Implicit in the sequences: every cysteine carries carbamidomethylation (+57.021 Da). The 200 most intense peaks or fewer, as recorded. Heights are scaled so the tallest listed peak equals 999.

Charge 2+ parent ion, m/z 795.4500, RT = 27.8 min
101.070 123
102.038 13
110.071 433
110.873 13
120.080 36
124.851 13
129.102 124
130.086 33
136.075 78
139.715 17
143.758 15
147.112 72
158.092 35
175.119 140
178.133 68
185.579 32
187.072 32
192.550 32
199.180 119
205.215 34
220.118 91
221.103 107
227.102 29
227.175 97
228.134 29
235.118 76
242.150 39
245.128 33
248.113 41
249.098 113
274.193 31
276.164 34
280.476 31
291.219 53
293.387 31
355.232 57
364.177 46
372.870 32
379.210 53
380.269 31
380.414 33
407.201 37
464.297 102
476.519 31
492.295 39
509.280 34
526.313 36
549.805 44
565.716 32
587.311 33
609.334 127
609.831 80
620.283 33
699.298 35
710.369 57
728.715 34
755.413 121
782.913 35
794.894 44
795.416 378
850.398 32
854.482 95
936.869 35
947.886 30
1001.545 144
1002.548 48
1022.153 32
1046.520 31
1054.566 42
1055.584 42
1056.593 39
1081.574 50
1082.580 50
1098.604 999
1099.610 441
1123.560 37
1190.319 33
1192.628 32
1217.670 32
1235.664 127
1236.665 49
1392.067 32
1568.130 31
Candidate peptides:
1) LLQHPFVTQHLTR 99%
Modified residues: none; Precursor mass error: +1.0 ppm; Intensity explained: 61%; Bond coverage: 9 of 12; Precursor neutral mass: 1588.885 Da
Marked peaks:
mz,ion
175.119,y1
276.164,y2
526.313,y4
755.413,y6
854.482,y7
1001.545,y8
1098.604,y9
549.805,y9^2+
1235.664,y10
227.175,b2
355.232,b3
492.295,b4
158.092,y1-NH3
509.280,y4-NH3
1081.574,y9-NH3
609.334,y10-H2O^2+
199.180,a2
464.297,a4
235.118,int HP
242.150,int LQ
245.128,int PF
379.210,int LQH
101.070,immonium Q
110.071,immonium H
120.080,immonium F
609.831,y10-H2O^2+ 13C
1002.548,y8 13C
1082.580,y9-NH3 13C
1099.610,y9 13C
1236.665,y10 13C

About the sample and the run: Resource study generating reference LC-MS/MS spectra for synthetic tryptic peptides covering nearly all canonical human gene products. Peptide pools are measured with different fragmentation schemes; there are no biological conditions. Conditions of this sample: run type: standard. The technique used to fragment the peptides was HCD. Material: synthetic peptides.